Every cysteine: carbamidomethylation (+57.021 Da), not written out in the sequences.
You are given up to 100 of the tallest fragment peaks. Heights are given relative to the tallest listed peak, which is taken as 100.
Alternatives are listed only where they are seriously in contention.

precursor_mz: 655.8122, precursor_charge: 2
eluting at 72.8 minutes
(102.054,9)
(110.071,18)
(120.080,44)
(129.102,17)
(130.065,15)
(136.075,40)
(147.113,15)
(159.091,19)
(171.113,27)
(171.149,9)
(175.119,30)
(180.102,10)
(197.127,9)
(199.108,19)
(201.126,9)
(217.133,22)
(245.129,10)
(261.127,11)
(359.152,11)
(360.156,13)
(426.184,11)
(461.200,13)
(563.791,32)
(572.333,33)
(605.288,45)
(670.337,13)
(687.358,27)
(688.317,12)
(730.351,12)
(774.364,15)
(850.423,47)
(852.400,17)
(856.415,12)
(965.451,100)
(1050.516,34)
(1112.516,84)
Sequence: TPFDYDLFHR
Posterior probability: 99%
Runners-up: n/a
Calculated mass: 1309.6091 Da
Error: +0.5 ppm
Bonds covered: 7 of 9
Protein's organism: Toxoplasma gondii
Measured neutral mass: 1309.610 Da
Annotation: 110.07 = imm H | 120.08 = imm F | 136.08 = imm Y | 171.11 = a2 | 175.12 = y1 | 199.11 = b2 | 217.13 = int PF-CO | 245.13 = int PF | 360.16 = int PFD | 461.20 = b4 | 572.33 = y4 | 605.29 = y9²⁺ | 670.34 = y5-NH3 | 687.36 = y5 | 850.42 = y6 | 965.45 = y7 | 1112.52 = y8

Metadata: Organism of origin: Toxoplasma gondii ME49. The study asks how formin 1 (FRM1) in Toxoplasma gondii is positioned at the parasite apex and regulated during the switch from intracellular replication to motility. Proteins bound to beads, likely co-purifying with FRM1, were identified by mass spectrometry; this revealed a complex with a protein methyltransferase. Sample conditions: strain: ME49; extract: in-gel tryptic digest. The protease used was trypsin. The experiment used Orbitrap Eclipse as its mass spectrometer.